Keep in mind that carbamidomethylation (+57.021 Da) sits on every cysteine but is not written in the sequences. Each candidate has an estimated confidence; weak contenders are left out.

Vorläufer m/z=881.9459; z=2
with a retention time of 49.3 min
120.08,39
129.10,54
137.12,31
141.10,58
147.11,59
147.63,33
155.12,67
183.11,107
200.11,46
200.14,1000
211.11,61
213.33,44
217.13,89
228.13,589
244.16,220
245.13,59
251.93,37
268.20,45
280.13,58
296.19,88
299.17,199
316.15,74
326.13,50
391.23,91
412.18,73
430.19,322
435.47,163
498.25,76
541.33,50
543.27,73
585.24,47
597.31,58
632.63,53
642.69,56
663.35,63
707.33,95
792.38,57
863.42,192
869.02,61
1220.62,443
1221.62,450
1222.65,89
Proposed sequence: NISDLPFLAENSAFPK
Estimated confidence: near certain
Not ruled out: none found
Source protein: Ligand-dependent corepressor (LCOR, Q96JN0); Location: 217-232; Organism: Homo sapiens
Matched peaks:
147.11,y1
244.16,y2
391.23,y3
663.35,y6
792.38,y7
863.42,y8
1220.62,y11
228.13,b2
430.19,b4
543.27,b5
129.10,y1-H2O
211.11,b2-NH3
412.18,b4-H2O
200.14,a2
217.13,int. PF-CO
245.13,int. PF
316.15,int. ISD
120.08,immonium F
1221.62,y11 13C

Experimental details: Organism: Homo sapiens. Fragmentation technique: HCD.